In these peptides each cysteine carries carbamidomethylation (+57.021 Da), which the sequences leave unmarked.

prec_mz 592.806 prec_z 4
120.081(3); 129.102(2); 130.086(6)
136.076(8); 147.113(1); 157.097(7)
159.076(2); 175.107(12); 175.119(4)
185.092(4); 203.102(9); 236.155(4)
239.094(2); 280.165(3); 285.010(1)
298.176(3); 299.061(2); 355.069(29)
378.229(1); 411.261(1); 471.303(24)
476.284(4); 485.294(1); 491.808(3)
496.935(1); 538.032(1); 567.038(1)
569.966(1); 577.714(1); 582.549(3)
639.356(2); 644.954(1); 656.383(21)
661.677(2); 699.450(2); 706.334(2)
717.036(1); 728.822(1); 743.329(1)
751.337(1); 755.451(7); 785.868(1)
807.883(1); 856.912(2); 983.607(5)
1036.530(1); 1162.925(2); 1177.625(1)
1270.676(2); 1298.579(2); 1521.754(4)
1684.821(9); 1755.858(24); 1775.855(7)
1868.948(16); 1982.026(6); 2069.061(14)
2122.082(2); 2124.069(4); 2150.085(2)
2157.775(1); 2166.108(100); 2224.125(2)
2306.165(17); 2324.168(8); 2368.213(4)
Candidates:
  TTPSIIAYTQDGETLVGQPAKR and a sodium ion in place of a proton (+21.982 Da), position not fixed by the fragments (prob. 90%)
Precursor neutral mass: 2367.195 Da
Fragment matches: 175.119 y1; 471.303 y4; 236.155 y4 2+; 656.383 y6; 755.451 y7; 378.229 y7 2+; 485.294 y9 2+; 1177.625 y11; 1521.754 y14; 1684.821 y15; 1755.858 y16; 1868.948 y17; 1982.026 y18; 2069.061 y19; 2166.108 y20; 203.102 b2; 639.356 y6-NH3; 476.284 y9-H2O 2+; 185.092 b2-H2O; 175.107 a2; 2368.213 precursor; 129.102 int VG-CO; 157.097 int VG; 280.165 int PSI-H2O; 298.176 int PSI; 411.261 int PSII; 136.076 imm Y

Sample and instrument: Digestion enzyme: trypsin. The data come from Orbitrap Fusion Lumos. Processing: isotope clusters collapsed and converted to charge 1; other peaks left as measured.